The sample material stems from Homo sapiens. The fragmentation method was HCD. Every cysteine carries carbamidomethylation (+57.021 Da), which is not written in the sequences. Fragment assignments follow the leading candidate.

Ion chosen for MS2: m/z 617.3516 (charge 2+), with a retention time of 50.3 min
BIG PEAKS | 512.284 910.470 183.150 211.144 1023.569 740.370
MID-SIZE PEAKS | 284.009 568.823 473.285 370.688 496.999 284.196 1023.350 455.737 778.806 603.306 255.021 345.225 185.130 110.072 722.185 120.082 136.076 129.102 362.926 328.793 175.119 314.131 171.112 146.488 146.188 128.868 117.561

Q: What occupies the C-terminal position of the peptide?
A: R, that is, arginine.

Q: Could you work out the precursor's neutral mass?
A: 1232.689 Da, found by subtracting 1.00728 from the m/z and multiplying the difference by 2.

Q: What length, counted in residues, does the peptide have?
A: It has 11 residues.

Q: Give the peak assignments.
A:
- H immonium, 110.072
- internal-LG, 171.112
- y1, 175.119
- a2, 183.150
- b2, 211.144
- internal-LLG, 284.196
- y3, 345.225
- y6²⁺, 370.688
- y8²⁺, 455.737
- y9²⁺, 512.284
- y10²⁺, 568.823
- y5, 603.306
- y6, 740.370
- y8, 910.470
- y9, 1023.569

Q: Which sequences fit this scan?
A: PLLGLHEEGLR (prob. 99%)

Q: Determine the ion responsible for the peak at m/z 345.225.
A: At m/z 345.225 the ion is y3, which denotes the last 3 residues (GLR), charge 1+.